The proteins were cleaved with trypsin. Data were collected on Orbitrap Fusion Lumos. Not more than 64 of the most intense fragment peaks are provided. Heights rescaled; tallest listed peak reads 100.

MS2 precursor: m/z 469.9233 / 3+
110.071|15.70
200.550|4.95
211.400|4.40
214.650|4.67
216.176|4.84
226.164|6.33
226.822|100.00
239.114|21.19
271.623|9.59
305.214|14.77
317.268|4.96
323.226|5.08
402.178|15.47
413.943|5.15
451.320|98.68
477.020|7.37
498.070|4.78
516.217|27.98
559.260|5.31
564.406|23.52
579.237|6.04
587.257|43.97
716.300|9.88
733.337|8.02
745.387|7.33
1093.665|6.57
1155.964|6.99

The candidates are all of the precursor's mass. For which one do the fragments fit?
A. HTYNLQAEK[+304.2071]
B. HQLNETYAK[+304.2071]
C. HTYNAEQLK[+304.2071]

HTYNAEQLK[+304.2071], option C.

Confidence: 0.99
Interpreted peaks: [(110.07, "imm. H"), (226.16, "y1(2+)"), (239.11, "b2"), (305.21, "intact tag"), (402.18, "b3"), (451.32, "y1"), (516.22, "b4"), (559.26, "a5"), (564.41, "y2"), (587.26, "b5"), (716.30, "b6")]